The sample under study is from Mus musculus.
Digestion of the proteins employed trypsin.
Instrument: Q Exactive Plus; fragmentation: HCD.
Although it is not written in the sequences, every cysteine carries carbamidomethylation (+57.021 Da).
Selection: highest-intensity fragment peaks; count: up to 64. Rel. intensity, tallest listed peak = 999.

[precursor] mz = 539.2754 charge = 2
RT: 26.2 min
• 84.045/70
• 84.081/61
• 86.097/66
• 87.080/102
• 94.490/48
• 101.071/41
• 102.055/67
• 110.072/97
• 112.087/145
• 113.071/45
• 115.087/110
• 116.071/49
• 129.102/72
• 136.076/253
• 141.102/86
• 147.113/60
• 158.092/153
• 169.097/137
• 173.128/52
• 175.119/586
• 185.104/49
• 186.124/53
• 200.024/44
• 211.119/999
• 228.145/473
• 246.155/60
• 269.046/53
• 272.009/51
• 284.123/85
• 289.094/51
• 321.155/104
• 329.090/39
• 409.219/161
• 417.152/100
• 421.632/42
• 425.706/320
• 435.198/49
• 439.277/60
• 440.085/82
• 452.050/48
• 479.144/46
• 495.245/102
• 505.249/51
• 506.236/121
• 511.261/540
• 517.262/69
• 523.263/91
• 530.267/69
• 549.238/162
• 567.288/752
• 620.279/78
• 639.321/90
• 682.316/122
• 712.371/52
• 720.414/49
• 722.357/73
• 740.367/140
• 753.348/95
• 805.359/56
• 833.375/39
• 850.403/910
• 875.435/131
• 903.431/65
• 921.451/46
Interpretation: ARPADAGTYR
Est. probability: 0.99
Other contenders: none
Modifications: none
Elemental formula: C45H72N16O15
Calculated mass: 1076.5363 Da
Precursor error: -0.1 ppm
Intensity explained: 71%
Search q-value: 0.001
Protein's organism: Mus musculus
Precursor neutral mass: 1076.536 Da
Peak identities: {"112.087": "imm(R-NH3)", "136.076": "imm(Y)", "141.102": "int(PA-CO)", "158.092": "y1-NH3", "169.097": "int(PA)", "175.119": "y1", "211.119": "b2-NH3", "228.145": "b2", "284.123": "int(PAD)", "321.155": "y2-NH3", "425.706": "y8++", "495.245": "y9-NH3++", "511.261": "b5", "530.267": "precursor-H2O++", "567.288": "y5", "639.321": "b7", "682.316": "y6", "712.371": "a8", "722.357": "b8-H2O", "740.367": "b8", "753.348": "y7", "833.375": "y8-NH3", "850.403": "y8", "875.435": "a9", "903.431": "b9"}